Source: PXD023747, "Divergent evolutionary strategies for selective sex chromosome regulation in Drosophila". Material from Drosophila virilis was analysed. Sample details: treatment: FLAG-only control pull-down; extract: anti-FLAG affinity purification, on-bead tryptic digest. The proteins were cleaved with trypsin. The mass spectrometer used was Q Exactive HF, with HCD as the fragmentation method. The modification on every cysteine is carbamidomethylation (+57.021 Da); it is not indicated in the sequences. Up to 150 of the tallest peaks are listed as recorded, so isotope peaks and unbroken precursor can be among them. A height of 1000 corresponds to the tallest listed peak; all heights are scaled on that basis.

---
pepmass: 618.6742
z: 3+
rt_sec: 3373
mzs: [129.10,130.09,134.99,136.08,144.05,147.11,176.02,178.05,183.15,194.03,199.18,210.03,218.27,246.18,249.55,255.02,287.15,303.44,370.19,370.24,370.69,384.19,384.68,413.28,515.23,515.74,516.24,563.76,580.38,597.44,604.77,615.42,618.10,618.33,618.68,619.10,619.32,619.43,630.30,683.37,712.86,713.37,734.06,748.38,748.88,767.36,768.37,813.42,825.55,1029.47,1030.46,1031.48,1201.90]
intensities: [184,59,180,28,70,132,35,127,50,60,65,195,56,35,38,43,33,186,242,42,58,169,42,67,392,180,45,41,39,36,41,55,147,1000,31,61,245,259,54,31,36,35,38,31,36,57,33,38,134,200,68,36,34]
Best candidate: FRYYHFDPIKGAIVK (secure, 99%)
Formula: C91H132N22O20
Precursor mass error: +1.0 ppm
Taxon: Drosophila virilis
Precursor neutral mass: 1853.001 Da
Assigned peaks: y1-H2O (129.10), y1-NH3 (130.09), imm(Y) (136.08), y1 (147.11), y2 (246.18), b2-NH3 (287.15), b5²⁺ (384.19), b5²⁺ isotope (384.68), y8²⁺ (413.28), b7²⁺ (515.23), b7²⁺ isotope (515.74), b7²⁺ 2nd isotope (516.24), b8²⁺ (563.76), internal PIKGAI (580.38), y6 (615.42), precursor³⁺ (618.68), b4 (630.30), b11²⁺ (712.86), b12²⁺ (748.38), b12²⁺ isotope (748.88), b5 (767.36), b5 isotope (768.37), y8 (825.55), b7 (1029.47)